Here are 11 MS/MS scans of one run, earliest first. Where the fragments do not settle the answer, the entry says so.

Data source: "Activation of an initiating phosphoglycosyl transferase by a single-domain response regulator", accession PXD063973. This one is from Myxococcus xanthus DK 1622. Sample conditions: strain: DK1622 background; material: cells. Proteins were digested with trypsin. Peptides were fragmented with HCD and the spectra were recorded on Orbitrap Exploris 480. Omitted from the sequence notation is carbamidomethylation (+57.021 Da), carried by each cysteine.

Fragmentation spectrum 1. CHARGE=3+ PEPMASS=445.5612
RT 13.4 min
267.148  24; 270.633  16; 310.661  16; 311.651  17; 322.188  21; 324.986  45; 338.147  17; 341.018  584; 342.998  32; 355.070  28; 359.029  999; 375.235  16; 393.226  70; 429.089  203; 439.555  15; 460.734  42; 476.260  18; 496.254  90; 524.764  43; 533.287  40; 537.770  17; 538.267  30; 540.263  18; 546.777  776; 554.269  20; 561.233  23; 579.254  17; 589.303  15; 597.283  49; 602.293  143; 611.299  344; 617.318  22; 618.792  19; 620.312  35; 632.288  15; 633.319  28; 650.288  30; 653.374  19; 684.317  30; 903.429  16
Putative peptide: LETAMREEVTR
How sure: 95%
Modified residues: none; Calculated monoisotopic mass: 1333.6660 Da
Fragment ions: 375.235 y3 | 439.555 precursor-H2O^3 | 460.734 y7^2 | 496.254 y8^2 | 537.770 y9-H2O^2 | 538.267 y9-NH3^2 | 546.777 y9^2 | 602.293 y10-H2O^2 | 611.299 y10^2 | 633.319 y5 | 903.429 y7-NH3
Probable second peptide in the scan: AEHGPSASGM[+15.9949]AFR (3+), giving 322.188 y2 | 338.147 b3 | 393.226 y3 | 540.263 y4 | 579.254 b6 | 597.283 y5 | 650.288 b7 | 684.317 y6

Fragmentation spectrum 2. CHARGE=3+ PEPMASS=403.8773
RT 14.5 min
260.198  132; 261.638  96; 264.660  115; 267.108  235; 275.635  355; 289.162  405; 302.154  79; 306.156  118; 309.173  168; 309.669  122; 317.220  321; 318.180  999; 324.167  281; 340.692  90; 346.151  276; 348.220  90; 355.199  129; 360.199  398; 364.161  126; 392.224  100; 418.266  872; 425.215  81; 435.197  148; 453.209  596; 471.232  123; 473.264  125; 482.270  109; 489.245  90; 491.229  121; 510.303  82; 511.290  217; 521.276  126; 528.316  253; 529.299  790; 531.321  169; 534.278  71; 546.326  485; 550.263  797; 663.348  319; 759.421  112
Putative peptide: unassigned
Part of the spectrum fits: SVHEPLQTGIK (3+), giving 260.198 y2 | 317.220 y3 | 324.167 b3 | 418.266 y4 | 453.209 b4 | 546.326 y5 | 550.263 b5 | 663.348 b6

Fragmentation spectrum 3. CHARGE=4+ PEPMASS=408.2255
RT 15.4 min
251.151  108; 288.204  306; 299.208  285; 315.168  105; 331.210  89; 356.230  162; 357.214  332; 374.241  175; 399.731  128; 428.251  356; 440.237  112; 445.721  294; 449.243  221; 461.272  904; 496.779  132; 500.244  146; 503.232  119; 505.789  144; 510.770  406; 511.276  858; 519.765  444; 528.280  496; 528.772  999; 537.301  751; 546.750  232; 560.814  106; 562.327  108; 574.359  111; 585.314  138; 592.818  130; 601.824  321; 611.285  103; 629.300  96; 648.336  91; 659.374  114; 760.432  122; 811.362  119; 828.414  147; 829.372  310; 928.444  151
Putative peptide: not identified
Part of the spectrum fits: KVAEENRLDISQVK (4+), giving 299.208 b3 | 374.241 y3 | 428.251 b4 | 461.272 y4 | 574.359 y5

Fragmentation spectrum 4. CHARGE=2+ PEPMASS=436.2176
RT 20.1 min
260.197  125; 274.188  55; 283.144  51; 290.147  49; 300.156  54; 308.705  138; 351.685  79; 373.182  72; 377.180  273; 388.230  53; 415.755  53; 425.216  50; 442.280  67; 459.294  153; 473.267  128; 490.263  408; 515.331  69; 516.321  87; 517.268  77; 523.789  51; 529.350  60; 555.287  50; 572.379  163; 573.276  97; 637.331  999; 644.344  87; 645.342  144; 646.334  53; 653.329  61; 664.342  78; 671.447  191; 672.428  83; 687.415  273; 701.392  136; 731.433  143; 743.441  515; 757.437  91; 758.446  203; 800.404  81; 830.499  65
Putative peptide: AYFLSDR
How sure: 95%
Modified residues: none; Calculated monoisotopic mass: 870.4236 Da
Fragment ions: 290.147 y2 | 377.180 y3 | 490.263 y4 | 637.331 y5

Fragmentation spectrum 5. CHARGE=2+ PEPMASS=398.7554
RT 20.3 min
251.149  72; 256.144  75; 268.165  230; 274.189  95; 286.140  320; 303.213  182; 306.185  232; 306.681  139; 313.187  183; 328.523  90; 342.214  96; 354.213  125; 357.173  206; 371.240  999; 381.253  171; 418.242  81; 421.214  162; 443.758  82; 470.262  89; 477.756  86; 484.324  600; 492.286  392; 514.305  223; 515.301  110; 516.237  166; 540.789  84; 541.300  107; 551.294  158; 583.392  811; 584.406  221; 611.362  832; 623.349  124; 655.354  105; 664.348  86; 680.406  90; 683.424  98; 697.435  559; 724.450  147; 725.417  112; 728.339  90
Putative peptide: VNVLPVR
How sure: 95%
Modified residues: none; Calculated monoisotopic mass: 795.4967 Da
Fragment ions: 274.189 y2 | 313.187 b3 | 354.213 y3-NH3 | 371.240 y3 | 484.324 y4 | 583.392 y5 | 680.406 y6-NH3 | 697.435 y6

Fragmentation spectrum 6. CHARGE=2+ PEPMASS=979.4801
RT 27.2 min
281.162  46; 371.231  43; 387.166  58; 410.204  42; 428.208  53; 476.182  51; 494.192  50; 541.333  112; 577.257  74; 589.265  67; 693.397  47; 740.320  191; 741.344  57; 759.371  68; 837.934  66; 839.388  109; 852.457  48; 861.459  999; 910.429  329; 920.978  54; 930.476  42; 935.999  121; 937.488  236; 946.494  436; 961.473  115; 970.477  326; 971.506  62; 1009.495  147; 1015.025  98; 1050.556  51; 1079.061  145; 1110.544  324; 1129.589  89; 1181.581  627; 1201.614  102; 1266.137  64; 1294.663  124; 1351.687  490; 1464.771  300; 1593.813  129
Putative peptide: none found

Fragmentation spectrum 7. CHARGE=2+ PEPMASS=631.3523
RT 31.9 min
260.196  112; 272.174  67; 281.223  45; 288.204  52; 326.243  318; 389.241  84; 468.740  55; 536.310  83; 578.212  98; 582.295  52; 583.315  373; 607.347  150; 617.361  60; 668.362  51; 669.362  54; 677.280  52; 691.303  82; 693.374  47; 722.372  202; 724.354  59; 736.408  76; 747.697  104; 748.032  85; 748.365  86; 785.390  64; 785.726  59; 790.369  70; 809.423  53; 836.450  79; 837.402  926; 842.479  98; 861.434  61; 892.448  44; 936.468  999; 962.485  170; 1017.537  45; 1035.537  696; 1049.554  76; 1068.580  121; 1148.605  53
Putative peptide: not identified
Part of the spectrum fits: LLVVNDAFELK (2+), giving 260.196 y2 | 326.243 b3 | 389.241 y3 | 536.310 y4 | 607.347 y5 | 722.372 y6

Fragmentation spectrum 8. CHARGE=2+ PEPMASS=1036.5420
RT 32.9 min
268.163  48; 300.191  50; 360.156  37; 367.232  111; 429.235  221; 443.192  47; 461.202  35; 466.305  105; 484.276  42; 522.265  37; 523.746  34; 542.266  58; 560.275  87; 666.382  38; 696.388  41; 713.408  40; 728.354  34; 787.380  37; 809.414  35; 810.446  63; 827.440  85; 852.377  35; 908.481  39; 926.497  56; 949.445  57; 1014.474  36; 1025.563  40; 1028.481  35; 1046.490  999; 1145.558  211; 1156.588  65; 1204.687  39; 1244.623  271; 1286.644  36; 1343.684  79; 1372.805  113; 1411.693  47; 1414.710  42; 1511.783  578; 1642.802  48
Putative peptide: unidentified

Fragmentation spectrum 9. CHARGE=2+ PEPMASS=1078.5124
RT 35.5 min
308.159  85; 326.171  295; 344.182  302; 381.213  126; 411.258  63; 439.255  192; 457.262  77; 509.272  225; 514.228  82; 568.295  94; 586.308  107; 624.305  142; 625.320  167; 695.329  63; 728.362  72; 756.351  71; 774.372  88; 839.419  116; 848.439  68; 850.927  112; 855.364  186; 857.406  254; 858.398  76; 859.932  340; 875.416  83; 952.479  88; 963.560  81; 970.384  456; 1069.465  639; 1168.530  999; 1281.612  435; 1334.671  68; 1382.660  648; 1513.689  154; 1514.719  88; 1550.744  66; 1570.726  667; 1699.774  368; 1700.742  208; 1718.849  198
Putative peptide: unassigned

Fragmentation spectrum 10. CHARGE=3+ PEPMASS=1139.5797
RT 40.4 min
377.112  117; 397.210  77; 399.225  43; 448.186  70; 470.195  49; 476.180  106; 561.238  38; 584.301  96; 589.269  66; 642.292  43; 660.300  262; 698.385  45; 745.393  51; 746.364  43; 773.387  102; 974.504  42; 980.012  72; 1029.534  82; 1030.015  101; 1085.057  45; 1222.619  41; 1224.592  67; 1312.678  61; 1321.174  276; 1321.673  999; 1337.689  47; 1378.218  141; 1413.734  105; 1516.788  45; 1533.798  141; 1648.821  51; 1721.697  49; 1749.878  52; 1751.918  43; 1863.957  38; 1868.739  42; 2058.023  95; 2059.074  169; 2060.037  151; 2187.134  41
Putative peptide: none found
Part of the spectrum fits: CTDVLAIPTSAVQPSMNLAQSSAVLLYLCHR (3+), giving 377.112 b3 | 476.180 b4 | 589.269 b5 | 660.300 b6 | 773.387 b7 | 2060.037 y18

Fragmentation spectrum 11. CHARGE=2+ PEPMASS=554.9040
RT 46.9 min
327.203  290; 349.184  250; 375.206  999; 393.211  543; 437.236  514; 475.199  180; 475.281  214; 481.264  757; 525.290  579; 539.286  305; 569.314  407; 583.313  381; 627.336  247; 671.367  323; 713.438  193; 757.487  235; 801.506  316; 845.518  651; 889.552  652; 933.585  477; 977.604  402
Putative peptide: no confident match